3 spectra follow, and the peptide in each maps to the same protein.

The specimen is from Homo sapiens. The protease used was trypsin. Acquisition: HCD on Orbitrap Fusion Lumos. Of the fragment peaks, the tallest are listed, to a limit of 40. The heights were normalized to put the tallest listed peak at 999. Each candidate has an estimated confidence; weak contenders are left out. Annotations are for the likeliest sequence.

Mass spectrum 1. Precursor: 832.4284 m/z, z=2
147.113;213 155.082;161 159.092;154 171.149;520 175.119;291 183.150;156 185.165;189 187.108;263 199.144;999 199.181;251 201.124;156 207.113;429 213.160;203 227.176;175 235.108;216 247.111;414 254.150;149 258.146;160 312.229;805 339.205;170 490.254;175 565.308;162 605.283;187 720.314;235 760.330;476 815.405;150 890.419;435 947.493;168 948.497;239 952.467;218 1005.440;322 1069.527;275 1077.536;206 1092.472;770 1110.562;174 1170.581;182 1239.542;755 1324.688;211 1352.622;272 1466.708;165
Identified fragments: 147.113 = y1; 171.149 = a2; 185.165 = int(VL-28); 199.144 = b2; 199.181 = int(LL-28); 207.113 = int(FS-28); 213.160 = int(VL); 227.176 = int(LL); 235.108 = int(FS); 258.146 = y2-18; 312.229 = b3; 490.254 = y4; 605.283 = y5; 720.314 = y6; 890.419 = y8; 1005.440 = y9; 1092.472 = y10; 1239.542 = y11; 1352.622 = y12
Top candidate: VVLLFSDGLDDDVEK
Reliability: almost certain, 99%

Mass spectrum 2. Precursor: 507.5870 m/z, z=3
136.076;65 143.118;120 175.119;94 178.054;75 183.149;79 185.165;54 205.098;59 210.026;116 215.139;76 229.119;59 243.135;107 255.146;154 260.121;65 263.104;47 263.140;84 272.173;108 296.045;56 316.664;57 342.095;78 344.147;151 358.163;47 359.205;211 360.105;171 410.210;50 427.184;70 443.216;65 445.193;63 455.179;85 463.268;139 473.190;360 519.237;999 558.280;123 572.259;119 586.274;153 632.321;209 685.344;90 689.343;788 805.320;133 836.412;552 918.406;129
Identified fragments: 175.119 = y1; 205.098 = int(FG); 215.139 = a2; 229.119 = int(DL); 243.135 = b2; 255.146 = y2-17; 260.121 = y4^2; 272.173 = y2; 316.664 = y5^2; 342.095 = int(EDD-18); 344.147 = int(DDL); 358.163 = b3; 359.205 = y3; 360.105 = int(EDD); 443.216 = int(DDLV); 445.193 = a4; 455.179 = b4-18; 473.190 = b4; 519.237 = y4; 558.280 = a5; 586.274 = b5; 632.321 = y5; 685.344 = b6; 689.343 = y6; 836.412 = y7
Top candidate: IEDDLVFGIC(cam)SPR
Reliability: almost certain, 99%

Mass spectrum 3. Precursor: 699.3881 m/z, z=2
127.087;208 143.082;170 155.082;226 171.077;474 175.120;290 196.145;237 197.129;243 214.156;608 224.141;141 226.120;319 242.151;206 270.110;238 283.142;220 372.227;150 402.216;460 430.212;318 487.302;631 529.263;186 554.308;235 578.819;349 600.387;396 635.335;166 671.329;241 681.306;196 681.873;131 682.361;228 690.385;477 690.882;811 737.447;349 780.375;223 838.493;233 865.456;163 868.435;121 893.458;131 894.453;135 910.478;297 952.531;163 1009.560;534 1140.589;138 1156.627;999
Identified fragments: 143.082 = int(AA); 175.120 = y1; 214.156 = a2; 224.141 = b2-18; 242.151 = b2; 487.302 = y5; 578.819 = y11^2; 600.387 = y6; 690.385 = prec-18^2; 690.882 = prec-17^2; 737.447 = y7; 838.493 = y8; 894.453 = b8-17; 952.531 = y9; 1009.560 = y10; 1156.627 = y11
Top candidate: QIFGNTHIGAALR
Reliability: almost certain, 99%

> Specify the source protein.
Collagen alpha-6(VI) chain (COL6A6, A6NMZ7).